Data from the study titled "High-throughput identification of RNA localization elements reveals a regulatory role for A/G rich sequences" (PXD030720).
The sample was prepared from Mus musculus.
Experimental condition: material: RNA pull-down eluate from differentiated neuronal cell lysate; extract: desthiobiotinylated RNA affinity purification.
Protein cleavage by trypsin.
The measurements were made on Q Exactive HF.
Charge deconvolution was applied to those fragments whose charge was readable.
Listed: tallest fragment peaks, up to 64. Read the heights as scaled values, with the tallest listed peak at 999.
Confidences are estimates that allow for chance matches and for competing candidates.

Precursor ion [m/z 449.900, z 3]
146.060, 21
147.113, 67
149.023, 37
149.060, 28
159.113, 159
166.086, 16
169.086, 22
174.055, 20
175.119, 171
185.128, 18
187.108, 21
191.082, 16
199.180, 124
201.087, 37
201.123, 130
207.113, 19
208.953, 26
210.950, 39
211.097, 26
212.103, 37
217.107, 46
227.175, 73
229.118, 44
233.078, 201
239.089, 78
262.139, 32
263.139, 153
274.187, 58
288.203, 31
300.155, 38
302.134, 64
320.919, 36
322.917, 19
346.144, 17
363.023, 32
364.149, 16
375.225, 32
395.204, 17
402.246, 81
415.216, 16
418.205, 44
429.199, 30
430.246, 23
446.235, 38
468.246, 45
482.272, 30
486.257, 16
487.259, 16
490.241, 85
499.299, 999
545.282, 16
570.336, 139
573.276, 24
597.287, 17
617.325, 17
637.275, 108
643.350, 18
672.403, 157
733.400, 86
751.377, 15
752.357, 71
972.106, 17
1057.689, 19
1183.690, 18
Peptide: SVDLAEYAPNLR
Reliability: very strong
Mods: none | Chemical formula: C59H94N16O20 | Precursor neutral mass: 1346.678 Da
Peak identities: 159.113 is a2, 175.119 is y1, 185.128 is internal-LA, 187.108 is b2, 201.087 is internal-AE, 201.123 is internal-DL-CO, 212.103 is internal-PN, 229.118 is internal-DL, 288.203 is y2, 300.155 is internal-DLA, 302.134 is b3, 364.149 is internal-AEY, 402.246 is y3, 415.216 is b4, 429.199 is internal-DLAE, 468.246 is b5-H2O, 482.272 is y4-NH3, 486.257 is b5, 499.299 is y4, 570.336 is y5, 597.287 is b6-H2O, 733.400 is y6